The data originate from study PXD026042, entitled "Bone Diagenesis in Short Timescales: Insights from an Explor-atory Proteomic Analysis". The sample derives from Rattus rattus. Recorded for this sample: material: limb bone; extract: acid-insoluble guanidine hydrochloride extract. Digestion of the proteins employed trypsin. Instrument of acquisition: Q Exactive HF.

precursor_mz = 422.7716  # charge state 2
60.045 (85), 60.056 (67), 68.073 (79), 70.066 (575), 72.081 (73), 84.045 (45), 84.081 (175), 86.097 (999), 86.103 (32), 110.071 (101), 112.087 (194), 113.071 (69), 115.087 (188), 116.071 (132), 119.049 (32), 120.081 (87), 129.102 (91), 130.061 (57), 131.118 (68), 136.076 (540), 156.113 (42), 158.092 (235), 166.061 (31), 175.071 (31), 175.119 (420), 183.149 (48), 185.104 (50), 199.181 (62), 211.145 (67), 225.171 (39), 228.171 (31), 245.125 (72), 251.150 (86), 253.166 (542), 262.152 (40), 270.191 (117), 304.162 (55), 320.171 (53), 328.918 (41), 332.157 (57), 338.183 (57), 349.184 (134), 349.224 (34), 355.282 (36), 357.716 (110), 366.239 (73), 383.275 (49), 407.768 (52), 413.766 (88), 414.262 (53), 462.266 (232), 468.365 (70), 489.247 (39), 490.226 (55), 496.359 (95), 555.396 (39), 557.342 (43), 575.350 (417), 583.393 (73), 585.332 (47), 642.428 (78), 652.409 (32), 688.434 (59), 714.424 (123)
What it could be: {"RLVTLSR": "tentative", "RLSSILR": "speculative"}
What each peak is for the leading candidate:
ion	m/z
imm(S)	60.05
imm(V)	72.08
imm(L/I)	86.10
imm(R-NH3)	112.09
y1-NH3	158.09
y1	175.12
y2-NH3	245.13
b2-NH3	253.17
y2	262.15
b2	270.19
precursor-H2O^2	413.77
precursor-NH3^2	414.26
a5	555.40
y5-H2O	557.34
y5	575.35
b5	583.39
b6-H2O	652.41
y6	688.43